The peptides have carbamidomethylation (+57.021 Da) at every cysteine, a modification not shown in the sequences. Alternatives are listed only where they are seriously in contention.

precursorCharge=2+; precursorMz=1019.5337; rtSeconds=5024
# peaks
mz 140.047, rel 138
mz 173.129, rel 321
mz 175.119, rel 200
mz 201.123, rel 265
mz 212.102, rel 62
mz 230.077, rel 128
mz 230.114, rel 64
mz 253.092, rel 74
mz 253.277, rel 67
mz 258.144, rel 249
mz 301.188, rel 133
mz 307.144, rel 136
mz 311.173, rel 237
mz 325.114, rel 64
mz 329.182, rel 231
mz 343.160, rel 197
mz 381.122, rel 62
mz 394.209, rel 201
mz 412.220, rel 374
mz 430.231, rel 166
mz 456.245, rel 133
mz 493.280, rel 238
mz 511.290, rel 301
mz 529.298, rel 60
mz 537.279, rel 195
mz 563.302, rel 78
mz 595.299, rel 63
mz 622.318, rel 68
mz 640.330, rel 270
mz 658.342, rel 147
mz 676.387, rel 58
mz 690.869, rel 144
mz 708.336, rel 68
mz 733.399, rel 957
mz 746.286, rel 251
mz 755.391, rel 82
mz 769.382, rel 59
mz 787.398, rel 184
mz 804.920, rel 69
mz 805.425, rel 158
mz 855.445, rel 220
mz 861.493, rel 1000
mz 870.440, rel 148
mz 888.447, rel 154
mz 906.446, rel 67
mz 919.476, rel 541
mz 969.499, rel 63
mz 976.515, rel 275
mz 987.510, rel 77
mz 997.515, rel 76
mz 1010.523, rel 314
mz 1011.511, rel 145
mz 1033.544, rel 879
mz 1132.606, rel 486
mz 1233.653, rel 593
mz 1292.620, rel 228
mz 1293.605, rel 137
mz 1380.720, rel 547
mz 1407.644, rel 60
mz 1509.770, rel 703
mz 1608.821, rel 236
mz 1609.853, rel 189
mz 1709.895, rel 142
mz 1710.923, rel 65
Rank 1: TVGATVEFTVGDKPVTNFR - 0.99
Mods: none
Elemental formula: C91H144N24O29
Calculated monoisotopic mass: 2037.0531 Da
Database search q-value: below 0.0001
Peak identities:
* 173.13 = a2
* 175.12 = y1
* 201.12 = b2
* 212.10 = internal GAT-H2O
* 230.11 = internal GAT
* 258.14 = b3
* 301.19 = a4
* 311.17 = b4-H2O
* 329.18 = b4
* 412.22 = b5-H2O
* 430.23 = b5
* 511.29 = b6-H2O
* 529.30 = b6
* 537.28 = y4
* 640.33 = b7-H2O
* 658.34 = b7
* 690.87 = y12++
* 733.40 = y6
* 755.39 = y13++
* 787.40 = b8-H2O
* 804.92 = y14++
* 855.45 = y15++
* 861.49 = y7
* 888.45 = b9-H2O
* 906.45 = b9
* 919.48 = y17++
* 976.52 = y8
* 987.51 = b10-H2O
* 1010.52 = precursor-H2O++
* 1033.54 = y9
* 1132.61 = y10
* 1233.65 = y11
* 1380.72 = y12
* 1509.77 = y13
* 1608.82 = y14
* 1709.90 = y15

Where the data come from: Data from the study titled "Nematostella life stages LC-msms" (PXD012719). Sample origin: Nematostella vectensis. The proteins underwent trypsin digestion. Fragmentation by HCD; spectra measured on Q Exactive.